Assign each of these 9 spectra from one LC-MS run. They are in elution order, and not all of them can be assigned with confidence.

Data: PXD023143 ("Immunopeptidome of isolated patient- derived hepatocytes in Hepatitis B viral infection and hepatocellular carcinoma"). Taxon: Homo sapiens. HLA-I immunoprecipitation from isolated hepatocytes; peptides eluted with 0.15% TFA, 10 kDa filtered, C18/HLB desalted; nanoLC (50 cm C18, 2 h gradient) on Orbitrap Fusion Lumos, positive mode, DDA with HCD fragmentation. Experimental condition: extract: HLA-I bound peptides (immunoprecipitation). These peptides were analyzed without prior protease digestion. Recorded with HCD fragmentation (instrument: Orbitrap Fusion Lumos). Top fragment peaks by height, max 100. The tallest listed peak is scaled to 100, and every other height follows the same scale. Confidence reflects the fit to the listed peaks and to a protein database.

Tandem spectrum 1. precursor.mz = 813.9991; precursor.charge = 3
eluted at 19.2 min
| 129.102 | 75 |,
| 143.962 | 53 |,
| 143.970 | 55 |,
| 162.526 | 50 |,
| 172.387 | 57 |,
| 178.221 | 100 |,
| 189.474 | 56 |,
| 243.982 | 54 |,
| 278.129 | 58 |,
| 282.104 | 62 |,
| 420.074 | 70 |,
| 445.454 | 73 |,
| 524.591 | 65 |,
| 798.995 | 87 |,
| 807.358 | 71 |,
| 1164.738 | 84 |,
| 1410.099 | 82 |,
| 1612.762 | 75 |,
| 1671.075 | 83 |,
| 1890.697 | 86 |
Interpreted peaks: nothing assigned
Interpretation: not identified

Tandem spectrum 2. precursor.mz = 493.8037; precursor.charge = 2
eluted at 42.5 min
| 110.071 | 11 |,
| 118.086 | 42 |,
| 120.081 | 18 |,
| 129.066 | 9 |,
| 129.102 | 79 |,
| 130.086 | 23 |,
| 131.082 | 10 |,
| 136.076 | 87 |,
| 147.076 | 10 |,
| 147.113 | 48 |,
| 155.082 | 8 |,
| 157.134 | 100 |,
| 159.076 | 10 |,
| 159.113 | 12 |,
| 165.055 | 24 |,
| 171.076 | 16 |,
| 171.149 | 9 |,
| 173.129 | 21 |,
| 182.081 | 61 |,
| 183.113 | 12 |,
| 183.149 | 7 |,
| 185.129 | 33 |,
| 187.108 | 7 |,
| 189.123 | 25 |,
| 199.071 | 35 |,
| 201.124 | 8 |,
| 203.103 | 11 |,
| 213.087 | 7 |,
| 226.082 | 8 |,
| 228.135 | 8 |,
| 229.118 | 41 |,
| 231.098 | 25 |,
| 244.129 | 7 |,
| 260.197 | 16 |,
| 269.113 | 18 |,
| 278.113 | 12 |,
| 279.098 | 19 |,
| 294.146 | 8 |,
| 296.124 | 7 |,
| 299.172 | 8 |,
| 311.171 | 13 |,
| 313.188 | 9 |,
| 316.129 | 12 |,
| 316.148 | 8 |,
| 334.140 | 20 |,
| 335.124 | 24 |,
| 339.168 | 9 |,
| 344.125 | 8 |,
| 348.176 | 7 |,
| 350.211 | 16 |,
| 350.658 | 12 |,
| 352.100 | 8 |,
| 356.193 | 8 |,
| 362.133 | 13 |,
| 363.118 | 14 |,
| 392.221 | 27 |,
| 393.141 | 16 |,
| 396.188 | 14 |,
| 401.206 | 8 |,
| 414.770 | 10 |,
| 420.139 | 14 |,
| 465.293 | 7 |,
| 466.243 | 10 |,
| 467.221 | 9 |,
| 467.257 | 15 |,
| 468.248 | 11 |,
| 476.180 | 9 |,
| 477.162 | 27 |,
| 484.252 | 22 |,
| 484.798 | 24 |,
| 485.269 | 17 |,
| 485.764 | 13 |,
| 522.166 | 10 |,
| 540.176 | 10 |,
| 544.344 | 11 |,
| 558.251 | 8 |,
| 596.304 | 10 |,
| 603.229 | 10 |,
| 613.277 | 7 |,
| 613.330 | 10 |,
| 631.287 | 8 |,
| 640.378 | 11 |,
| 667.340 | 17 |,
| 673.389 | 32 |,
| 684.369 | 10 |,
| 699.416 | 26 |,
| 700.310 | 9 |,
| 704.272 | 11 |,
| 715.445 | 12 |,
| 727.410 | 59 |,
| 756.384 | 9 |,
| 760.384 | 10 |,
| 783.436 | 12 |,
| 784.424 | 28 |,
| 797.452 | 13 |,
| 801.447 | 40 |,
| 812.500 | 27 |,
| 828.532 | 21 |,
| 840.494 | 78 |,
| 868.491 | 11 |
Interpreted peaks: [(147.113, "y(1)"), (260.197, "y(2)"), (715.445, "y(6)"), (828.532, "y(7)"), (414.770, "y(7) 2+"), (465.293, "y(8) 2+"), (159.076, "b(2)"), (401.206, "b(4)"), (727.410, "b(7)"), (840.494, "b(8)"), (129.102, "y(1)-H2O"), (130.086, "y(1)-NH3"), (131.082, "a(2)"), (699.416, "a(7)"), (812.500, "a(8)"), (484.798, "precursor-H2O 2+")]
Interpretation: GTLERGILK - high, 95%
Mass error: +0.8 ppm
Probably co-isolated: ALQEKVQAV (2+), giving y(1) 118.086, b(2) 185.129, y(2) 189.123, b(3) 313.188, y(5) 544.344, y(6) 673.389, b(7) 797.452, y(7) 801.447, b(8) 868.491

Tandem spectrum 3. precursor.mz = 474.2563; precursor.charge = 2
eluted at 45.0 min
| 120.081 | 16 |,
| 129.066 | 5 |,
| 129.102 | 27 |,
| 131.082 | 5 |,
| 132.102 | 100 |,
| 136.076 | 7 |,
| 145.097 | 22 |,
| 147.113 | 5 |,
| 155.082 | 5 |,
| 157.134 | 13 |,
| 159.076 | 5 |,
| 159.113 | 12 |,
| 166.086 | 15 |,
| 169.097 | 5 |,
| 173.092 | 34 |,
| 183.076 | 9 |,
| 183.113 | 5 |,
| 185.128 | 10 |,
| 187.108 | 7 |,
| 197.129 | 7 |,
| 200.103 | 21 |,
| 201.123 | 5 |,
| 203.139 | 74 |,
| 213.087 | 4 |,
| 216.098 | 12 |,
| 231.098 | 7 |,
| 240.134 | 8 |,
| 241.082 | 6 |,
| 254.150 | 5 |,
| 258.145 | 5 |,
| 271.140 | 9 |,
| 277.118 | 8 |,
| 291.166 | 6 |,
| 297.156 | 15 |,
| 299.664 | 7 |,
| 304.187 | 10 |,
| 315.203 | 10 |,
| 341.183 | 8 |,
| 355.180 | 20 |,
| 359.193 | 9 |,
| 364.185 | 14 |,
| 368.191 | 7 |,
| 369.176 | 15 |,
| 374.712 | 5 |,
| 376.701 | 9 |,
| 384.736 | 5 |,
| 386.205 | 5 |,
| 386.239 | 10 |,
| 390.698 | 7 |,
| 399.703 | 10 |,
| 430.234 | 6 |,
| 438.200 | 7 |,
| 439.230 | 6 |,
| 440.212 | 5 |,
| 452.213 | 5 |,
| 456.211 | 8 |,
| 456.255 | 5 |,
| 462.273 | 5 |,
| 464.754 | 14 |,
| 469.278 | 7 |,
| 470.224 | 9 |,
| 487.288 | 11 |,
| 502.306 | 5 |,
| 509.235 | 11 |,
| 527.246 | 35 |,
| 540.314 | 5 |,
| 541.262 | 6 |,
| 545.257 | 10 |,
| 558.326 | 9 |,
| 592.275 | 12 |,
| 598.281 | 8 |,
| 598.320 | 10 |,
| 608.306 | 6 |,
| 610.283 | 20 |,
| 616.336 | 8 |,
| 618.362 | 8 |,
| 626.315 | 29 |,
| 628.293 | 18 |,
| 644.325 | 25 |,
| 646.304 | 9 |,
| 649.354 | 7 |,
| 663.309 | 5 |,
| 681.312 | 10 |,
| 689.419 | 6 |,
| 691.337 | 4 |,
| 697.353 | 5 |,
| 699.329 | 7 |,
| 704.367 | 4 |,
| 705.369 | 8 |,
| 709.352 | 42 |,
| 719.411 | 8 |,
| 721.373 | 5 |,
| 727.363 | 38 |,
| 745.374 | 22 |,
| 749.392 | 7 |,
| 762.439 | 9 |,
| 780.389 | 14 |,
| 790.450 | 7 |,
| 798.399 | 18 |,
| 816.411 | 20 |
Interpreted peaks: [(132.102, "y(1)"), (203.139, "y(2)"), (304.187, "y(3)"), (689.419, "y(7)"), (545.257, "b(5)"), (644.325, "b(6)"), (745.374, "b(7)"), (816.411, "b(8)"), (185.128, "y(2)-H2O"), (241.082, "b(2)-H2O"), (369.176, "b(3)-H2O"), (456.211, "b(4)-H2O"), (527.246, "b(5)-H2O"), (626.315, "b(6)-H2O"), (727.363, "b(7)-H2O"), (364.185, "b(7)-H2O 2+"), (798.399, "b(8)-H2O"), (399.703, "b(8)-H2O 2+"), (231.098, "a(2)"), (359.193, "a(3)"), (240.134, "internal SAV-H2O"), (258.145, "internal SAV"), (386.239, "internal KSAV")]
Interpretation: EEKSAVTAL - high, 90%
Mass error: +1.0 ppm
Probably co-isolated: AQAPAQSQF (2+), giving y(1) 166.086, b(2) 200.103, b(3) 271.140, b(4) 368.191, b(5) 439.230, y(4) 509.235

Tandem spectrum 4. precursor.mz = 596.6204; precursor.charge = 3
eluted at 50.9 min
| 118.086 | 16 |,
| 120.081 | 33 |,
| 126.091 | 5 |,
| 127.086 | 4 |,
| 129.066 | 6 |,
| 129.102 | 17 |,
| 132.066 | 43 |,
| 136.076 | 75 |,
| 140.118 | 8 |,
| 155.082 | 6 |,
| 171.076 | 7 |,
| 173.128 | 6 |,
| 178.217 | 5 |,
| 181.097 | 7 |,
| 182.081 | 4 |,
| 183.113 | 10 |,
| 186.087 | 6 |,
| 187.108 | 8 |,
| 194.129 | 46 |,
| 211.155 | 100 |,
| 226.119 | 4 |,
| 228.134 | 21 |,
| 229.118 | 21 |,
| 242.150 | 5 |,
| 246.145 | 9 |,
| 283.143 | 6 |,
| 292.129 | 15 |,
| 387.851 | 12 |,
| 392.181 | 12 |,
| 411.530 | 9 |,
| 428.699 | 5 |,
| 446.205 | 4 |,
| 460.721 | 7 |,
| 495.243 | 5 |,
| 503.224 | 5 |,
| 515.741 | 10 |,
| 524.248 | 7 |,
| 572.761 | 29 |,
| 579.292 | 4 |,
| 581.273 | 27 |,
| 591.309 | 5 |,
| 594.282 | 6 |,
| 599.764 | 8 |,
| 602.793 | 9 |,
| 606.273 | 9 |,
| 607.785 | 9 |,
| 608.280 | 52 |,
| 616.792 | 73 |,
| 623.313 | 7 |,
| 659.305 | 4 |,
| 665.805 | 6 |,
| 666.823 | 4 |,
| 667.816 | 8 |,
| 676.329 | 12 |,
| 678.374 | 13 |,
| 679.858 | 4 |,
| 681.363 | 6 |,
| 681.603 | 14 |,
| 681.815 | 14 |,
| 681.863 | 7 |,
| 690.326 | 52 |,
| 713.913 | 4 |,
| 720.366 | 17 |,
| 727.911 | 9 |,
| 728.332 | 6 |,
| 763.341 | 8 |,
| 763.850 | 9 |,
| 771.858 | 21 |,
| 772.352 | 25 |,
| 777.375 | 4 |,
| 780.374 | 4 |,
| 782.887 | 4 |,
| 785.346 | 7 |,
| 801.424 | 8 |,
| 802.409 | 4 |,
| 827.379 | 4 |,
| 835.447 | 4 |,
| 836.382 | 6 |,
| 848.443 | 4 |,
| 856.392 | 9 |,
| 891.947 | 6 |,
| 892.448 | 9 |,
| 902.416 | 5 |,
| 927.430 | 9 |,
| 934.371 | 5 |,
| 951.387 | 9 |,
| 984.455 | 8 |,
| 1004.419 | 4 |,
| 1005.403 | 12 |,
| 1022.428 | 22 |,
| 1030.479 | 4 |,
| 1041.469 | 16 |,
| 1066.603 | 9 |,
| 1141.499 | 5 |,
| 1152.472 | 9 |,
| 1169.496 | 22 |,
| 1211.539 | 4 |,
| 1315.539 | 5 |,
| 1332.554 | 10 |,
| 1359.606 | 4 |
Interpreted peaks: nothing assigned
Interpretation: not identified

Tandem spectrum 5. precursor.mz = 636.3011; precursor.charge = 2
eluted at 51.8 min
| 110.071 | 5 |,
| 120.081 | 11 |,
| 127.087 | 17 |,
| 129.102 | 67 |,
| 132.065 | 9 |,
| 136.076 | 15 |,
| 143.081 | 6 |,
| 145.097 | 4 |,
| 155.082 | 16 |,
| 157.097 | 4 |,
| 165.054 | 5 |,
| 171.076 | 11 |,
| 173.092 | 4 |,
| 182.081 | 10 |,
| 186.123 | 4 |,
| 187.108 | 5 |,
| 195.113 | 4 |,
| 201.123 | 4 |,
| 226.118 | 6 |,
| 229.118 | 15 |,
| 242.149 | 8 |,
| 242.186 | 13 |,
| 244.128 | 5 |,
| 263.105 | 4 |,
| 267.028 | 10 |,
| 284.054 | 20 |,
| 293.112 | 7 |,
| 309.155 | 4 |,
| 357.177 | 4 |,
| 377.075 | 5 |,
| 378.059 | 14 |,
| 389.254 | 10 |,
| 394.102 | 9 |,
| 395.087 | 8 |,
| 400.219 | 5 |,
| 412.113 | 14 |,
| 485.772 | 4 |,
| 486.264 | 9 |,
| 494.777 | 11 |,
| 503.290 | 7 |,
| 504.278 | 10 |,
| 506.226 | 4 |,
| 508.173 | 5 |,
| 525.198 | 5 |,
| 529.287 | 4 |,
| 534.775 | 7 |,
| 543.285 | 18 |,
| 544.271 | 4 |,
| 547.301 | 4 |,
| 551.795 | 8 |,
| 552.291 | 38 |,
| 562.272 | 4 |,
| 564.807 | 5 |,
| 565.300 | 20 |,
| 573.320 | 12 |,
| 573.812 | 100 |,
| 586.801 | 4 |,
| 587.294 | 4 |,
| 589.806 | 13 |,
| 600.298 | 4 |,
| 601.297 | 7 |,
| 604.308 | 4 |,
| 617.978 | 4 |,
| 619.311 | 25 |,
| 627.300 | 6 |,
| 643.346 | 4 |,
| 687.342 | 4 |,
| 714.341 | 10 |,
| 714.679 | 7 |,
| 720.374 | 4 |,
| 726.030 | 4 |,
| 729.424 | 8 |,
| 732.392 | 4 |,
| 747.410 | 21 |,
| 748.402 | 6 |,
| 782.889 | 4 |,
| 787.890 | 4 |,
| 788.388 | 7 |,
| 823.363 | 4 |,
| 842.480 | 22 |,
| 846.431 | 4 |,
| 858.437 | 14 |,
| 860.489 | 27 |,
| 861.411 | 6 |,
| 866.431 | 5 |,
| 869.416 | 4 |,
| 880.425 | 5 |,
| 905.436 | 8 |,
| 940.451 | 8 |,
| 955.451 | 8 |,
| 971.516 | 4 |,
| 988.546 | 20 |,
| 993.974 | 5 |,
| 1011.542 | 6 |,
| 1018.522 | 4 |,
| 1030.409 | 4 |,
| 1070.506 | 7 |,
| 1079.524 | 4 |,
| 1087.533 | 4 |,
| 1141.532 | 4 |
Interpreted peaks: nothing assigned
Interpretation: unknown

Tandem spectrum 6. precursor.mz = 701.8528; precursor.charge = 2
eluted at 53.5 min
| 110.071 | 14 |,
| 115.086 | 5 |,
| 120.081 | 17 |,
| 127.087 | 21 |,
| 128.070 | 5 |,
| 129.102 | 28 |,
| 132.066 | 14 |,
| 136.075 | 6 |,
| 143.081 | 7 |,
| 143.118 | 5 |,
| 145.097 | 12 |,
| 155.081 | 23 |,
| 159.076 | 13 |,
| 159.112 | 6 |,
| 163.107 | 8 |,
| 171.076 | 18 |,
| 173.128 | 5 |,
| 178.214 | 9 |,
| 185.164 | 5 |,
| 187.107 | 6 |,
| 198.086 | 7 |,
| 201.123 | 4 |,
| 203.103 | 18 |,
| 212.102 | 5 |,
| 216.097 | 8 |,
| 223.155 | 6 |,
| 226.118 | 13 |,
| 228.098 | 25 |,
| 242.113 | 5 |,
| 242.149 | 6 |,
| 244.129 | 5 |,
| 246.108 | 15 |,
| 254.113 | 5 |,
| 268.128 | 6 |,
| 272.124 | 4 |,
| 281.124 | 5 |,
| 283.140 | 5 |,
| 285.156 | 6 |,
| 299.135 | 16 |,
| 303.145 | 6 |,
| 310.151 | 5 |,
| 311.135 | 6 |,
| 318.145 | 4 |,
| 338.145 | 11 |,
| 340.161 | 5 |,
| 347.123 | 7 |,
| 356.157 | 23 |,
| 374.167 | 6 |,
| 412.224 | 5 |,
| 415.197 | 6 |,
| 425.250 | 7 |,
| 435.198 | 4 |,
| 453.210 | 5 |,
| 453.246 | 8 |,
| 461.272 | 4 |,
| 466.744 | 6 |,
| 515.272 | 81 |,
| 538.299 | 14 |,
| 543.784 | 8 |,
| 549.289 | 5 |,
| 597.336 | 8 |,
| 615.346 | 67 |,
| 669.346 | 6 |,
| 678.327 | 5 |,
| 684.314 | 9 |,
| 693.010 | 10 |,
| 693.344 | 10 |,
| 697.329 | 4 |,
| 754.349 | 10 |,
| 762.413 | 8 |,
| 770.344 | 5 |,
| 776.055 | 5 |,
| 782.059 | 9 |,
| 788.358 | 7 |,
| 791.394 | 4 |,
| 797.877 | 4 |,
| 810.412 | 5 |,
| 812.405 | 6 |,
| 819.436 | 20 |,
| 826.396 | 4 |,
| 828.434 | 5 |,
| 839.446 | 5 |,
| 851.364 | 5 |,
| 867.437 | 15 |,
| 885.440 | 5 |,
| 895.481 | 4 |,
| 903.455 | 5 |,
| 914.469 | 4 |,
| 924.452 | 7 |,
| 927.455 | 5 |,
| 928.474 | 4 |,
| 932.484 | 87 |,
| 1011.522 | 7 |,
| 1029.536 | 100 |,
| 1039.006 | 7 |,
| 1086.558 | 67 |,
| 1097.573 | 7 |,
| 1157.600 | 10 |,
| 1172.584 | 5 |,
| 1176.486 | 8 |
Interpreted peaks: nothing assigned
Interpretation: not identified

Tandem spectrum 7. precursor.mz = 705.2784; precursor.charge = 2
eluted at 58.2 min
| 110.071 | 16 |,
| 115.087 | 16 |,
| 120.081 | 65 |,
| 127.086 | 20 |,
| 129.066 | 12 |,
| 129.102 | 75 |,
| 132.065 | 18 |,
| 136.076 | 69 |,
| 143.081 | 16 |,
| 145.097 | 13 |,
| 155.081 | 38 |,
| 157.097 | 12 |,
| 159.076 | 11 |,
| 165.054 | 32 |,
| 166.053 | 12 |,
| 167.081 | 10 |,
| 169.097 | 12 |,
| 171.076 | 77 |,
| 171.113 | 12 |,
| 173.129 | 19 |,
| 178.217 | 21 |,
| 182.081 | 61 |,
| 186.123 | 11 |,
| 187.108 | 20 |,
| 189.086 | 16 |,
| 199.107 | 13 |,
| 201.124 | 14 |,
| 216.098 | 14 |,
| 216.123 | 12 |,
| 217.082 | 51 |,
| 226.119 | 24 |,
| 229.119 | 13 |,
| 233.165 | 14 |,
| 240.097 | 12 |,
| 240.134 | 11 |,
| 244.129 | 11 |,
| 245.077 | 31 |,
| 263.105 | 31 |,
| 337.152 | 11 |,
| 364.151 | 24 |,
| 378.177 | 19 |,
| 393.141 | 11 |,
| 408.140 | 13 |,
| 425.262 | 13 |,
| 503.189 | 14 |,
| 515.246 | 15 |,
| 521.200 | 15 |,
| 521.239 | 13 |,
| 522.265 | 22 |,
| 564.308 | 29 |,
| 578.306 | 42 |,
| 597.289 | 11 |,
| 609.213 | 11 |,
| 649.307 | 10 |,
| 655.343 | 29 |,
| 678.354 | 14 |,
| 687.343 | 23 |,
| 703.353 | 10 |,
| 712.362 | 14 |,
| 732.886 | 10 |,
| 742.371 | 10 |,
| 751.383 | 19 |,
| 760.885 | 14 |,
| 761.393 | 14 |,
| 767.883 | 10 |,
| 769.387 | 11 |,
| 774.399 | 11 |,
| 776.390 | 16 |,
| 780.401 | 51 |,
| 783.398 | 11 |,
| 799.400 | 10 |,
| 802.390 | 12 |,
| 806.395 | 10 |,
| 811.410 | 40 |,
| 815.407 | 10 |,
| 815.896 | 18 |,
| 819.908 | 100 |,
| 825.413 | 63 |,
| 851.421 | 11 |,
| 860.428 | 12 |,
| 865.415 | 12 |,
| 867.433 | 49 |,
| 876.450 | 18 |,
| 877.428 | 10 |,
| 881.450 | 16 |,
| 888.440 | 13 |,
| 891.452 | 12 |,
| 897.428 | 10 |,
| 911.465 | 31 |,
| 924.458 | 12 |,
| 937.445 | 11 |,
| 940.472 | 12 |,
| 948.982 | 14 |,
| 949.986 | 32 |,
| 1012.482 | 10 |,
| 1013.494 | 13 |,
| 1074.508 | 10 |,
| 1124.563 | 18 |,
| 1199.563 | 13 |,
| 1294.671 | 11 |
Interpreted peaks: nothing assigned
Interpretation: unknown

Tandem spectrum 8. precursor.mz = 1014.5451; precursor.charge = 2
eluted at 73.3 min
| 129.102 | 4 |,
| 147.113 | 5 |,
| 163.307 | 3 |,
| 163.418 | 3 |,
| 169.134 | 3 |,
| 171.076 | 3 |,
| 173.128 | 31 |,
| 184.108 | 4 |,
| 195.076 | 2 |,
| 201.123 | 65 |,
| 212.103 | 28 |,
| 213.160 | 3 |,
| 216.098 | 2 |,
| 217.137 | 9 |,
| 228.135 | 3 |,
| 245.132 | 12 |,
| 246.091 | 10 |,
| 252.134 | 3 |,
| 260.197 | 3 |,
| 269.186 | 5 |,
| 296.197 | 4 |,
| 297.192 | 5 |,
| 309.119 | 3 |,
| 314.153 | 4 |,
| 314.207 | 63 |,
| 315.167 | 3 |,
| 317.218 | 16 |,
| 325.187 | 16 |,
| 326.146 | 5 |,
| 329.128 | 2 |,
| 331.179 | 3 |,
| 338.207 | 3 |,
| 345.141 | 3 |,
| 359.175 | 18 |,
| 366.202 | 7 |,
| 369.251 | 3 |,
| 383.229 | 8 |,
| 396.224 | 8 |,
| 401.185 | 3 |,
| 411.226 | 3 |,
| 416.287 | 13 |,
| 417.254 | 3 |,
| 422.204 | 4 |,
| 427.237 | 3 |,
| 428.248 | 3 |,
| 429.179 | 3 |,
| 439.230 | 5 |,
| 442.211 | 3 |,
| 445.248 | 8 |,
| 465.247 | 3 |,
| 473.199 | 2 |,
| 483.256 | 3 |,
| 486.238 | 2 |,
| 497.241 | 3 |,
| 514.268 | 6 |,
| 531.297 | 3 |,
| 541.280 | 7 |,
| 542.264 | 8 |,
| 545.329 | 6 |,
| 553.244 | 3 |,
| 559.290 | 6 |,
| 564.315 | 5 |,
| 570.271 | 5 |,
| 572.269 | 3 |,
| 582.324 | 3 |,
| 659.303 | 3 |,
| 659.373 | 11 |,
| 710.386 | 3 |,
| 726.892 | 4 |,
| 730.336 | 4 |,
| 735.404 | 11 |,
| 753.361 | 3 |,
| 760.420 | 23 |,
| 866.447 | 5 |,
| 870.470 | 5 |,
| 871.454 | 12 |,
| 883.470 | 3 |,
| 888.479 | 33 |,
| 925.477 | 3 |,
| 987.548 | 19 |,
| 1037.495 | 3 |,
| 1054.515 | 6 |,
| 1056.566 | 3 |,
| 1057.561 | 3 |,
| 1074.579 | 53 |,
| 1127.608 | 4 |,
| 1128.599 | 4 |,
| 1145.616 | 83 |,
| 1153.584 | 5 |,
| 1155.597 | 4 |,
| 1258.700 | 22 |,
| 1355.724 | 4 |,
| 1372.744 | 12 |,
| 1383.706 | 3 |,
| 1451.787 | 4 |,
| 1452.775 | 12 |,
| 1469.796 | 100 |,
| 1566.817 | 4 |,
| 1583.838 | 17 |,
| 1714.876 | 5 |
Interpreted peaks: nothing assigned
Interpretation: unidentified

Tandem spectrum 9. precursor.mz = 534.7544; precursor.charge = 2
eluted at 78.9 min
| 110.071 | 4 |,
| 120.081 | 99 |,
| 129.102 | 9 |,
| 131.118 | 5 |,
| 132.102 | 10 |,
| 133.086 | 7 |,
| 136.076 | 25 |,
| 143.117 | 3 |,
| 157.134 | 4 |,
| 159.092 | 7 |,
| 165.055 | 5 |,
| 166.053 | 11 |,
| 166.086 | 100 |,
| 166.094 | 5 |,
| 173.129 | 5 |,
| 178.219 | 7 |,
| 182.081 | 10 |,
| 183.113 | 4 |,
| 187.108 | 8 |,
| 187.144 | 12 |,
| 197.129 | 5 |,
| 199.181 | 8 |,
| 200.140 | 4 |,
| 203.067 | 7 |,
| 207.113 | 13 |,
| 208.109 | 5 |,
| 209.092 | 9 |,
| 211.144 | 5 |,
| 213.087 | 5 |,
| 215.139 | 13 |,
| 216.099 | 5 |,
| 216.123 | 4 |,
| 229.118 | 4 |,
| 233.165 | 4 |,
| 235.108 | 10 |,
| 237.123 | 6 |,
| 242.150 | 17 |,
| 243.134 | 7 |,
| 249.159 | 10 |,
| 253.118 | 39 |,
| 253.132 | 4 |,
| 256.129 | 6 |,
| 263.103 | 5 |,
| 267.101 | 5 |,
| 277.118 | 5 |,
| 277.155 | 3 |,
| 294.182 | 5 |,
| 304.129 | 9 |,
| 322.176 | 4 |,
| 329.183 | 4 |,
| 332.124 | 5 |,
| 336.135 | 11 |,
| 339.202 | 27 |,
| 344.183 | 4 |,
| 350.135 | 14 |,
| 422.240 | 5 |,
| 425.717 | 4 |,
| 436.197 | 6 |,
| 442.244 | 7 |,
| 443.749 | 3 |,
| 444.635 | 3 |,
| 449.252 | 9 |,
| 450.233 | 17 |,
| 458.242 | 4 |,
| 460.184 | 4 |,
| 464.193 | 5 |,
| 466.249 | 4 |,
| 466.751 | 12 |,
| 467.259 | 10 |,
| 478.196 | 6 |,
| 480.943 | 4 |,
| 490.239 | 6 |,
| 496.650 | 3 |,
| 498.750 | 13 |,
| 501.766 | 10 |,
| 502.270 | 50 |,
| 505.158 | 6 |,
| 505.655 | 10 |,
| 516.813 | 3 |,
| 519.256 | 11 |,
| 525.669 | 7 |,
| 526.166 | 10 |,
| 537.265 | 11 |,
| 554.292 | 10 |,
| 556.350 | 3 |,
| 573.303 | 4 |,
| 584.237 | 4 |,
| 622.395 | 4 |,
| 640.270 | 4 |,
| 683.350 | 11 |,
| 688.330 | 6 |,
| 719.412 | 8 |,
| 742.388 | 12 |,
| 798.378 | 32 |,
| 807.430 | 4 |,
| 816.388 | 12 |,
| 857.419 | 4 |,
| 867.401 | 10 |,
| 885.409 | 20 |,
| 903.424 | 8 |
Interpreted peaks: [(166.086, "y(1)"), (253.118, "y(2)"), (339.202, "b(3)"), (467.259, "b(4)"), (554.292, "b(5)"), (816.388, "b(7)"), (903.424, "b(8)"), (235.108, "y(2)-H2O"), (350.135, "y(3)-H2O"), (584.237, "y(5)-H2O"), (208.109, "b(2)-H2O"), (209.092, "b(2)-NH3"), (322.176, "b(3)-NH3"), (449.252, "b(4)-H2O"), (450.233, "b(4)-NH3"), (537.265, "b(5)-NH3"), (683.350, "b(6)-H2O"), (798.378, "b(7)-H2O"), (885.409, "b(8)-H2O"), (203.067, "internal DS"), (211.144, "internal PL"), (216.099, "internal QS"), (242.150, "internal LQ"), (263.103, "internal FD"), (329.183, "internal LQS"), (478.196, "internal QSFD"), (573.303, "internal PLQSF"), (688.330, "internal PLQSFD"), (120.081, "immonium F")]
Interpretation: QPLQSFDSF - high, 95%
Mass error: +1.8 ppm